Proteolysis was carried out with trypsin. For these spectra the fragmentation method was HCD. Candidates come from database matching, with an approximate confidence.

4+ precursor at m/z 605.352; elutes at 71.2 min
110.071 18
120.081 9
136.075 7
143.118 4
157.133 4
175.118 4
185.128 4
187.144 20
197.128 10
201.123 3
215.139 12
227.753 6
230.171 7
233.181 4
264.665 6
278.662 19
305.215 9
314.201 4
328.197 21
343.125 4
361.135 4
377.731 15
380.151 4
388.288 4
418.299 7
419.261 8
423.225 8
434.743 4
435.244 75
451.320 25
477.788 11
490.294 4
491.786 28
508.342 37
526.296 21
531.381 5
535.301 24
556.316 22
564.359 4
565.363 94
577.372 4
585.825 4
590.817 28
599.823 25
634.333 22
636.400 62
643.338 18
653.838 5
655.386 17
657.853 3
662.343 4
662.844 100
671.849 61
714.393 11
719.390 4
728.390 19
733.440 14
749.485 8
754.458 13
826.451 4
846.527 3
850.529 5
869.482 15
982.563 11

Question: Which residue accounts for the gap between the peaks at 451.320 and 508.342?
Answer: Here the gap is 57.022, a match for glycine (G) with its residue mass of 57.021.

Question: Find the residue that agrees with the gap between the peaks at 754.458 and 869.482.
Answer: The difference is 115.024, which corresponds to aspartate (D), residue mass 115.027.

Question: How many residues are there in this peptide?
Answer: Its length is 18 residues.

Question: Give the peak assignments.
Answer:
y1	451.320
y2	508.342
y3	565.363
y4	636.400
y5	749.485
y6	850.529
b1	419.261
b2	556.316
b2 2+	278.662
b3	655.386
b3 2+	328.197
b4	754.458
b4 2+	377.731
b5	869.482
b5 2+	435.244
b6	982.563
b6 2+	491.786
b7 2+	535.301
b8 2+	599.823
b9 2+	643.338
b10 2+	671.849
b11 2+	728.390
b7-H2O 2+	526.296
b8-H2O 2+	590.817
b9-H2O 2+	634.333
b10-H2O 2+	662.844
b11-H2O 2+	719.390
b13-H2O 2+	826.451
IA-CO internal	157.133
IA internal	185.128
IT-CO internal	187.144
IT-H2O internal	197.128
IS internal	201.123
IT internal	215.139
SESG internal	361.135
imm(H)	110.071
whole tag	305.215

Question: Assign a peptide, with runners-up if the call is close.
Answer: (tmtpro)-NHVVDISESGLITIAGGK(tmtpro) 0.99

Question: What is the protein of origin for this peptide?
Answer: Glycerol-3-phosphate dehydrogenase, mitochondrial (GPD2, P43304), residues 419 to 436.

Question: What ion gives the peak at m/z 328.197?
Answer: m/z 328.197 is identified as b3 2+, representing the first 3 residues (NHV), charge 2+.

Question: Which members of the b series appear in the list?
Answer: b1, b2, b3, b4, b5, b6, b7, b8, b9, b10 and b11.